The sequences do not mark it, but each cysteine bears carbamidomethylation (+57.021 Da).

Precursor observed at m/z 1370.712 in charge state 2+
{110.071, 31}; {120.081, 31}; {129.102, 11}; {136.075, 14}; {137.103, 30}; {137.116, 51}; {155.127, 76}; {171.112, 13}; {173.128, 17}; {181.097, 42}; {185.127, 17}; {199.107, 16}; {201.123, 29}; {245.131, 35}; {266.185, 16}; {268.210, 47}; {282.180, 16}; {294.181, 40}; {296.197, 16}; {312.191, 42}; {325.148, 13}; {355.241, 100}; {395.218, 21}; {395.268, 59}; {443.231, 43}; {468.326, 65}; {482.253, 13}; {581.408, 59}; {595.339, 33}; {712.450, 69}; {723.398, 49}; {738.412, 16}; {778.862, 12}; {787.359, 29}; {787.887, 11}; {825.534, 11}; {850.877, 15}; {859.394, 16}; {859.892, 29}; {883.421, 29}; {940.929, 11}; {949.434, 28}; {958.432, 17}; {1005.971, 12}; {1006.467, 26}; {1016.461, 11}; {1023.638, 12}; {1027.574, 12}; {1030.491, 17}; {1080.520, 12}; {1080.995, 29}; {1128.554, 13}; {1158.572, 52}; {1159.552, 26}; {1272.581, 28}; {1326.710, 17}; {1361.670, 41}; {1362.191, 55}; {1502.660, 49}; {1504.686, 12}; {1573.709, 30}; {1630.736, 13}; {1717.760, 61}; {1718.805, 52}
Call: R(+10.01)VESIQCFQNTEAGSPTIMLLSLK(+8.01) (99%)
Chemical formula: C105[13C]12H196N26[15N]6O38S2
Matched intensity: 79%
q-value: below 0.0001
From protein: Helicase-like transcription factor (HLTF, Q14527)
Observed mass: 2739.409 Da
Residues whose order the peaks leave open: R1-V2, T11-E12, P16-T17
What each peak is:
{110.071, 31} ?; {120.081, 31} imm F; {129.102, 11} ?; {136.075, 14} ?; {137.103, 30} ?; {137.116, 51} y1-H2O; {155.127, 76} y1; {171.112, 13} int(PT-CO); {173.128, 17} int(SI-CO); {181.097, 42} int(PT-H2O); {185.127, 17} ?; {199.107, 16} int(PT); {201.123, 29} int(SI); {245.131, 35} int(IM); {266.185, 16} b2; {268.210, 47} y2; {282.180, 16} ?; {294.181, 40} int(PTI-H2O); {296.197, 16} ?; {312.191, 42} int(PTI); {325.148, 13} ?; {355.241, 100} y3; {395.218, 21} b3; {395.268, 59} ?; {443.231, 43} int(PTIM); {468.326, 65} y4; {482.253, 13} b4; {581.408, 59} y5; {595.339, 33} b5; {712.450, 69} y6; {723.398, 49} b6; {738.412, 16} ?; {778.862, 12} b13-NH3^2; {787.359, 29} b13^2; {787.887, 11} ?; {825.534, 11} y7; {850.877, 15} b15-NH3^2; {859.394, 16} b15^2; {859.892, 29} b15^2 iso1; {883.421, 29} b7; {940.929, 11} ?; {949.434, 28} b17-H2O^2; {958.432, 17} b17^2; {1005.971, 12} b18-H2O^2; {1006.467, 26} b18-NH3^2; {1016.461, 11} ?; {1023.638, 12} y9; {1027.574, 12} ?; {1030.491, 17} b8; {1080.520, 12} b19^2; {1080.995, 29} ?; {1128.554, 13} b20-NH3^2; {1158.572, 52} b9; {1159.552, 26} ?; {1272.581, 28} b10; {1326.710, 17} ?; {1361.670, 41} parent-H2O^2; {1362.191, 55} parent-NH3^2; {1502.660, 49} b12; {1504.686, 12} ?; {1573.709, 30} b13; {1630.736, 13} b14; {1717.760, 61} b15; {1718.805, 52} ?

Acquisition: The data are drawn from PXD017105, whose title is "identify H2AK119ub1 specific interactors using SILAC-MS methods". The sample under study is from Homo sapiens. The sample: strain: HEK293T; material: nuclear extract pull-down; extract: mononucleosome pull-down, in-gel digest; bait: H2AK119ub1 mononucleosome and unmodified H2A mononucleosome mixed. Proteolysis: trypsin. Note that the data were acquired on Q Exactive with HCD fragmentation.